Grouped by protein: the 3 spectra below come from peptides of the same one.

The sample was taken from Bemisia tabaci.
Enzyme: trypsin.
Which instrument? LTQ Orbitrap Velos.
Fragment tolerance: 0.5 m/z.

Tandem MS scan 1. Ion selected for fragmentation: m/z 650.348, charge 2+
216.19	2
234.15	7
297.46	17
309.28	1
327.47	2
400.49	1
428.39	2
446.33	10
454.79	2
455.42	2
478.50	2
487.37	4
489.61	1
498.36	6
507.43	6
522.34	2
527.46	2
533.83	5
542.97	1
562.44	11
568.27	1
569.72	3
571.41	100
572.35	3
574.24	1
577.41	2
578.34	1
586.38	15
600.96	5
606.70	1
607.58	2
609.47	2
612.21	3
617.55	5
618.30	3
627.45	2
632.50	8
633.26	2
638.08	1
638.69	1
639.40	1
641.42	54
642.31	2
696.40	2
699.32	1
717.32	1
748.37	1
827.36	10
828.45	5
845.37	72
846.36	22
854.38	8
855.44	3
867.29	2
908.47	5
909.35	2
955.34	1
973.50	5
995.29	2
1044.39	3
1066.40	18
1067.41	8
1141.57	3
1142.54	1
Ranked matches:
1. SAPAKPSSKPDSK [99%]
Labelled peaks: y2 234.15 | y4 446.33 | y9(2+) 487.37 | y11-H2O(2+) 562.44 | y11(2+) 571.41 | p-H2O(2+) 641.42 | y8-H2O 827.36 | y8 845.37 | y8 13C 846.36 | b9 854.38 | b9 13C 855.44 | y9 973.50 | y10 1044.39 | b11 1066.40 | b11 13C 1067.41 | y11 1141.57 | y11 13C 1142.54

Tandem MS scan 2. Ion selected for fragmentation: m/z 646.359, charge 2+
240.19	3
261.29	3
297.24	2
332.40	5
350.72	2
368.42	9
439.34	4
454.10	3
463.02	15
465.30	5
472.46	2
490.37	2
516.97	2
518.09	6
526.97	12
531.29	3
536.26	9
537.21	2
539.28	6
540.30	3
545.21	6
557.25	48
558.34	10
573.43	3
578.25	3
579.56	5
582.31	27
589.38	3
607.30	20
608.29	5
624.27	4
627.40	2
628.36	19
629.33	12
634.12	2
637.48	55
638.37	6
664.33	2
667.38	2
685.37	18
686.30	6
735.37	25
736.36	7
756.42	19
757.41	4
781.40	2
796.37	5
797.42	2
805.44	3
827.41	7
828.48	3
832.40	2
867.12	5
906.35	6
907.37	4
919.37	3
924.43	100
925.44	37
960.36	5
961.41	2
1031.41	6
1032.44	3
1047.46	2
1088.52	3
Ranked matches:
1. [-17.0265]-QQKPAAKPQAGGK [99%]
Labelled peaks: b2 240.19 | b7(2+) 368.42 | y10(2+) 463.02 | b4 465.30 | y11(2+) 526.97 | b5 536.26 | b5 13C 537.21 | y6-H2O 539.28 | y6 557.25 | y6 13C 558.34 | b6 607.30 | b6 13C 608.29 | p-H2O(2+) 637.48 | y7-H2O 667.38 | y7 685.37 | y7 13C 686.30 | b7 735.37 | b7 13C 736.36 | y8 756.42 | y8 13C 757.41 | y9 827.41 | y9 13C 828.48 | b8 832.40 | y10 924.43 | y10 13C 925.44 | b11 1088.52

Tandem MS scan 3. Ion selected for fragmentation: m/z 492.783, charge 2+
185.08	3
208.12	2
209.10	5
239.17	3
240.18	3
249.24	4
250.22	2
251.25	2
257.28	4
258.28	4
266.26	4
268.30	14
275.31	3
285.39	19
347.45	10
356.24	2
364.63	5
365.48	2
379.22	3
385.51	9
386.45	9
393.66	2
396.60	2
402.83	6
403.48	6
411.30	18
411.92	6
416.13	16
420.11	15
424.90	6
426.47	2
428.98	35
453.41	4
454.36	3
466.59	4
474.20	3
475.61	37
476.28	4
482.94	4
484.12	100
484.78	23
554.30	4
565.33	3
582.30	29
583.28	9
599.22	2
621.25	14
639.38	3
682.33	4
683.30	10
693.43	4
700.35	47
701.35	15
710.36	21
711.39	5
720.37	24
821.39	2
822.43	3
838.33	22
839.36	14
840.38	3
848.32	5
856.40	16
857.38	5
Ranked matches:
1. KRPAEQQK [99%]
Labelled peaks: y7(2+) 428.98 | b4 453.41 | p-H2O(2+) 484.12 | a5 554.30 | b5-NH3 565.33 | b5 582.30 | b5 13C 583.28 | y6-NH3 683.30 | b6-NH3 693.43 | y6 700.35 | y6 13C 701.35 | b6 710.36 | b6 13C 711.39 | b7-NH3 821.39 | y7 856.40 | y7 13C 857.38

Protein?
Uncharacterized protein (BEMITA_LOCUS6289, A0A9P0ABS0).

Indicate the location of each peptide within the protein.
QQKPAAKPQAGGK (126-138), KRPAEQQK (370-377), SAPAKPSSKPDSK (432-444).

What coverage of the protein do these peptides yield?
They cover 34 of 483 residues (7%).